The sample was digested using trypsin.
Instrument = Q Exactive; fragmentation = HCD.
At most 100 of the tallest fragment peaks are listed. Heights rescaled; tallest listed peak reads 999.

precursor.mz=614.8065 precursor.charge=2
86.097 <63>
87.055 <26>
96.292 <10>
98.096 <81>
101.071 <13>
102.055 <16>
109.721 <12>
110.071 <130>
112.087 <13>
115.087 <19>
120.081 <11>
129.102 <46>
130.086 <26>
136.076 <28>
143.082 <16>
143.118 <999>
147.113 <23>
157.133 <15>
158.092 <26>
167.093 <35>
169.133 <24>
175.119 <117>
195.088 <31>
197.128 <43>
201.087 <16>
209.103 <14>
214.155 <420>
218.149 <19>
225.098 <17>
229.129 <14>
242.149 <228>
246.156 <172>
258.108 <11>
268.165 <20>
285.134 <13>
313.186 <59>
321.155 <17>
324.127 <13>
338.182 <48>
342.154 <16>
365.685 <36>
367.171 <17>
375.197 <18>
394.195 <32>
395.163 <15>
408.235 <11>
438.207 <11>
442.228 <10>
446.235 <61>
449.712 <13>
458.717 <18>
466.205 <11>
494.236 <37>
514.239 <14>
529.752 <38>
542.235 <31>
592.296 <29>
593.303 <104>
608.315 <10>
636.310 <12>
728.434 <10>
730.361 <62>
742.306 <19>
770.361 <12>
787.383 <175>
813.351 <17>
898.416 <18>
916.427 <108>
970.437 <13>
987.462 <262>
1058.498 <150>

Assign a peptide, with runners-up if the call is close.
(cam)-LAAEGHFAEAR (fairly confident)

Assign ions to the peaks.
175.12 is y1; 246.16 is y2; 375.20 is y3; 446.24 is y4; 593.30 is y5; 730.36 is y6; 365.69 is y6 2+; 787.38 is y7; 394.20 is y7 2+; 916.43 is y8; 458.72 is y8 2+; 987.46 is y9; 494.24 is y9 2+; 1058.50 is y10; 529.75 is y10 2+; 242.15 is b2; 313.19 is b3; 442.23 is b4; 636.31 is b6; 158.09 is y1-NH3; 229.13 is y2-NH3; 770.36 is y7-NH3; 898.42 is y8-H2O; 449.71 is y8-H2O 2+; 970.44 is y9-NH3; 143.12 is a1; 214.16 is a2; 608.32 is a6; 115.09 is internal AA-CO; 143.08 is internal AA; 167.09 is internal GH-CO; 195.09 is internal GH; 201.09 is internal AE; 258.11 is internal AEG; 285.13 is internal HF; 324.13 is internal EGH; 342.15 is internal GHF; 395.16 is internal AEGH; 86.10 is immonium L/I; 102.06 is immonium E; 110.07 is immonium H; 112.09 is immonium R-NH3; 120.08 is immonium F

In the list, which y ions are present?
y1, y2, y3, y4, y5, y6, y7, y8, y9 and y10.